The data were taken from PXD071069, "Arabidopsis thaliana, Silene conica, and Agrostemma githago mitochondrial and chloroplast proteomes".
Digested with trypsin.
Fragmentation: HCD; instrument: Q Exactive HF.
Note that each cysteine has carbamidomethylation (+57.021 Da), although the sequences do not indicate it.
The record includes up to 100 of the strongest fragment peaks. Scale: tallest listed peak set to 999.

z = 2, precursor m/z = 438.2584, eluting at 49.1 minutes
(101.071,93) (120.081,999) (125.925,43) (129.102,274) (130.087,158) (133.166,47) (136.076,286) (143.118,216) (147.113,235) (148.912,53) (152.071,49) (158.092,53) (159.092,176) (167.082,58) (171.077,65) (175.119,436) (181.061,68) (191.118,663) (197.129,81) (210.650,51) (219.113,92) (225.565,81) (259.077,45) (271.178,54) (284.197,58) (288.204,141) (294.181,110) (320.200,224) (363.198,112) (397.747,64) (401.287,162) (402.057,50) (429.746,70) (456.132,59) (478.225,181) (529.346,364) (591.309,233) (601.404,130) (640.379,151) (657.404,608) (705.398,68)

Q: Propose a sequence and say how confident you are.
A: AFQQIIR, probability 99%

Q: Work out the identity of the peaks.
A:
y1 +R 175.119
y2 +I 288.204
y3 +I 401.287
y4 +Q 529.346
y5 +Q 657.404
b2 +AF 219.113
y1-NH3 158.092
y2-NH3 271.178
y5-NH3 640.379
a2 191.118
p-NH3 2+ 429.746
imm(Q) 101.071
imm(F) 120.081

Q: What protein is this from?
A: GTP-binding protein At2g22870 (EMB2001, O81004, Arabidopsis thaliana), residues 258 to 264 (not unique: other genes encoding it, 2).